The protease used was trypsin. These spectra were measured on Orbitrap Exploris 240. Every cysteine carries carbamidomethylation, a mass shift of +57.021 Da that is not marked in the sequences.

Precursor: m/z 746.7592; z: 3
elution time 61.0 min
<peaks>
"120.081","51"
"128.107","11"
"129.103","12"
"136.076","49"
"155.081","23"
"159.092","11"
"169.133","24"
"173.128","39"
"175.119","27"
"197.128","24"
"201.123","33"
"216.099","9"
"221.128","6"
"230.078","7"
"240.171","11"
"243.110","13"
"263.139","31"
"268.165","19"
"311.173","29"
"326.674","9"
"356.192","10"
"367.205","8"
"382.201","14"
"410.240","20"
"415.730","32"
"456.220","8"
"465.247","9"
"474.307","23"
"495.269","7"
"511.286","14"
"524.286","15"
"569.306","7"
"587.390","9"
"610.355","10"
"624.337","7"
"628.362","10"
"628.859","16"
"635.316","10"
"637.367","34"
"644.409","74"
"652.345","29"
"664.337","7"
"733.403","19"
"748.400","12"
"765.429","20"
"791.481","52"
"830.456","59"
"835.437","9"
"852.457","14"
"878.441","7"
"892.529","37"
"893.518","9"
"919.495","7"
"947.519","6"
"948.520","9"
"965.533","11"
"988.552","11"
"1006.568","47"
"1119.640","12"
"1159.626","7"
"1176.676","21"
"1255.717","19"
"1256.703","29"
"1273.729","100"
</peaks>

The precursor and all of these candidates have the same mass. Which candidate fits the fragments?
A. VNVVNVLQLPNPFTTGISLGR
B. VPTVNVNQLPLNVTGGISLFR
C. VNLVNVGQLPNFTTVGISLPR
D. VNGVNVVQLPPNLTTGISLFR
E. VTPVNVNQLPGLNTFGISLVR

Final answer: E, VTPVNVNQLPGLNTFGISLVR. The matched b and y ions number 1 for A, 9 for B, 1 for C, 1 for D and 15 for E.

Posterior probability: 99%
Peak annotations: Imm-F at 120.081, PG internal at 155.081, PV-CO internal at 169.133, a2 at 173.128, y1 at 175.119, PV internal at 197.128, b2 at 201.123, NT internal at 216.099, NQ internal at 243.110, LPG internal at 268.165, PVN internal at 311.173, NQL internal at 356.192, PVNV internal at 410.240, NVNQ internal at 456.220, y4 at 474.307, y9-NH3²⁺ at 495.269, b5 at 511.286, PVNVN internal at 524.286, y5 at 587.390, b6 at 610.355, y12-H2O²⁺ at 628.362, y12-NH3²⁺ at 628.859, y12²⁺ at 637.367, y6 at 644.409, PVNVNQ internal at 652.345, y7 at 791.481, b8-NH3 at 835.437, b8 at 852.457, y8 at 892.529, b9-NH3 at 948.520, b9 at 965.533, y9-H2O at 988.552, y9 at 1006.568, precursor²⁺ at 1119.640, y11 at 1176.676, y12-H2O at 1255.717, y12-NH3 at 1256.703, y12 at 1273.729